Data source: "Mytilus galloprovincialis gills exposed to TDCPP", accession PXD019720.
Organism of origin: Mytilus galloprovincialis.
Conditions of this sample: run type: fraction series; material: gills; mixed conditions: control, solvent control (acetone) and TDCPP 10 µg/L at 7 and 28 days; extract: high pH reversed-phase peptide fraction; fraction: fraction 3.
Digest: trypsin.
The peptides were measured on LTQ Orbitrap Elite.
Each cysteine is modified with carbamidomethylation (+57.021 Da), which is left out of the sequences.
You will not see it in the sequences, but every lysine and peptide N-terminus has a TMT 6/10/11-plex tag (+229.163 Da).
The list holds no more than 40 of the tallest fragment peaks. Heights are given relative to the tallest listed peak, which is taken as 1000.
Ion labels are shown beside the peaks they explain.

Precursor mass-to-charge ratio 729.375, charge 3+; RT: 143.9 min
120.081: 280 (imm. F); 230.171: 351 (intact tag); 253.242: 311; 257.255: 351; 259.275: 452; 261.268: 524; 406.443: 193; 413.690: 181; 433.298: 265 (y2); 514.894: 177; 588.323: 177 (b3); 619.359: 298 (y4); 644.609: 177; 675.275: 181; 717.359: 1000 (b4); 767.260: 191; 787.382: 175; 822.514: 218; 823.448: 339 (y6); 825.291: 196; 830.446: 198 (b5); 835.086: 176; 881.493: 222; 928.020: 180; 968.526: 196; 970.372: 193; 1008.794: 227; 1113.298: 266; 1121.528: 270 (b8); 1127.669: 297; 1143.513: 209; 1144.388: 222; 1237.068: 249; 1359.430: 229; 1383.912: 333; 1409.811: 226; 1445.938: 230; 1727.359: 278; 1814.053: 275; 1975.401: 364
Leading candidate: TEQELM(ox)SGIEGFDAGK (0.90)
Modified residues: oxidation on M6 | Theoretical neutral mass: 2185.0978 Da | Residues whose order the peaks leave open: T1-Q3, M6-G8, I9-E10, G11-F12, D13-A14, G15-K16